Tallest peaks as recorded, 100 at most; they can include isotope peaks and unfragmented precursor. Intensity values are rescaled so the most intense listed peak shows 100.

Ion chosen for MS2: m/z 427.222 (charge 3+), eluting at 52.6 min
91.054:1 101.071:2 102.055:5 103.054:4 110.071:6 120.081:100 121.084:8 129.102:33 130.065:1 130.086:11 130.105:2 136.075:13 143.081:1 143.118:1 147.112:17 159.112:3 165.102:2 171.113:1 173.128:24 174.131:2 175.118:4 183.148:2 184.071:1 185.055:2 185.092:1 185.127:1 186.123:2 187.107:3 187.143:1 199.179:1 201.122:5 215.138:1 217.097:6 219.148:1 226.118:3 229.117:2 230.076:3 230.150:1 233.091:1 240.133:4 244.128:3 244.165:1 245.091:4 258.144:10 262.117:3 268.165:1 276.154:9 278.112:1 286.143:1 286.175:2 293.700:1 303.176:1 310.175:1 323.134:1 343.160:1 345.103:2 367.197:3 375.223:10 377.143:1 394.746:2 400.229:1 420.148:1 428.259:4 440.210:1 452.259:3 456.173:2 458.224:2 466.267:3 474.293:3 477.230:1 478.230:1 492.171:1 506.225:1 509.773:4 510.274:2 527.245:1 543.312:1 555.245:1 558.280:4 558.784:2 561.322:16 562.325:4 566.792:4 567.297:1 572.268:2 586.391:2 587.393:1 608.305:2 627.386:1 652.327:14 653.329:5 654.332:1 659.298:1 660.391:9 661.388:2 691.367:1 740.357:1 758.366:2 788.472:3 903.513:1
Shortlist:
* FNDDKVSVVEK	99%
Mods: none; Calculated mass: 1278.6456 Da; Explained intensity: 65%; Backbone bonds with an ion: 10 of 10; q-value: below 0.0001; Source protein: Ubiquitin carboxyl-terminal hydrolase 6 (UBP6, P43593); Species: Saccharomyces cerevisiae; Observed mass: 1278.644 Da; Order not shown by the fragments: none
Annotated peaks:
- 102.055: immonium E
- 120.081: immonium F
- 121.084: immonium F isotope
- 129.102: y1-H2O
- 130.086: y1-NH3
- 130.105: y1-H2O isotope
- 147.112: y1
- 159.112: internal VS-CO
- 187.107: internal VS
- 201.122: internal VE-CO
- 229.117: internal VE
- 230.076: internal ND
- 244.128: internal DK
- 245.091: b2-NH3
- 258.144: y2-H2O
- 262.117: b2
- 268.165: internal VSV-H2O
- 276.154: y2
- 286.175: internal VSV
- 345.103: internal NDD
- 375.223: y3
- 377.143: b3
- 394.746: y7^2
- 452.259: y8^2
- 458.224: internal DDKV
- 474.293: y4
- 492.171: b4
- 509.773: y9^2
- 510.274: y9^2 isotope
- 543.312: y5-H2O
- 561.322: y5
- 562.325: y5 isotope
- 566.792: y10^2
- 567.297: y10^2 isotope
- 660.391: y6
- 661.388: y6 isotope
- 903.513: y8

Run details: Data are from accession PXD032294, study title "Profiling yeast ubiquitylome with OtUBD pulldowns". Source species: Saccharomyces cerevisiae. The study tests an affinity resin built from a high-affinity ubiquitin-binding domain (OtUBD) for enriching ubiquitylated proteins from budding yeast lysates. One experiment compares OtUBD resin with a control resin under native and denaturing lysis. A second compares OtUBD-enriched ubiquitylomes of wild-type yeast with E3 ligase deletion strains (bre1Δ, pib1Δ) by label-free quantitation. Sample conditions: material: whole cell lysate, affinity pulldown eluate; medium: YPD; time: mid-exponential phase. Digestion protease: trypsin. Recorded on Q Exactive.